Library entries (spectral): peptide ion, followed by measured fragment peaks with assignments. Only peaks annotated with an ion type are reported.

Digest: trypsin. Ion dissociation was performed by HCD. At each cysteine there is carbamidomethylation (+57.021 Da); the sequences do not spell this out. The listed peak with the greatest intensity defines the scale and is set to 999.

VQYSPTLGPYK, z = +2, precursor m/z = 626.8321
147.112	82	y1
155.081	32	int GP
171.113	20	int LG
185.092	23	int SP
200.139	42	a2
211.107	314	b2-NH3
228.134	802	b2
233.128	29	int PY-CO
261.123	42	int PY
264.135	28	int QY-CO
292.130	41	int QY
310.175	37	y2
318.143	27	int GPY
361.150	20	int QYS-H2O
374.166	19	b3-NH3
379.162	23	int QYS
388.223	81	y7^2
389.216	28	y3-H2O
391.197	102	b3
407.229	298	y3
464.250	637	y4
568.295	145	y10-H2O^2
568.792	165	y10-H2O^2 isotope
577.333	251	y5
678.385	43	y6
757.423	33	y7-H2O
775.432	731	y7
862.464	437	y8
1025.526	999	y9
1136.552	144	y10-NH3
Probability correct: 99%

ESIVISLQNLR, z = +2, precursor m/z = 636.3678
173.128	48	int SI-CO
175.119	84	y1
185.165	117	int IV-CO
189.087	41	a2
199.072	156	b2-H2O
201.123	77	int SI
213.160	73	int IV
217.081	140	b2
242.149	17	int LQ
282.181	19	int SIV-H2O
288.203	16	y2
300.193	22	int SIV
302.167	12	a3
312.155	416	b3-H2O
330.166	278	b3
385.217	16	y3-NH3
401.238	22	a4
402.244	68	y3
411.224	129	b4-H2O
429.235	107	b4
513.276	34	y4-NH3
530.306	136	y4
643.390	175	y5
712.413	17	y6-H2O
713.393	35	y6-NH3
730.420	999	y6
843.505	937	y7
942.573	516	y8
1055.657	65	y9
Probability correct: 99%

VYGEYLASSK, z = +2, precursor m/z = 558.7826
147.112	76	y1
187.071	65	int GE
216.134	36	y2-H2O
221.092	67	int YG
234.144	72	y2
235.144	979	a2
249.159	23	int YL-CO
263.139	129	b2
277.154	68	int YL
293.112	33	int EY
303.167	29	y3-H2O
320.160	40	b3
321.177	286	y3
348.191	20	int YLA
350.134	301	int YGE
374.205	34	y4-H2O
392.213	345	y4
435.225	60	int YLAS
463.219	38	int GEYL
505.298	195	y5
513.197	24	int YGEY
668.362	266	y6
797.404	74	y7
836.408	88	y8-H2O
854.424	999	y8
999.471	25	y9-H2O
1017.489	293	y9
Probability correct: 99%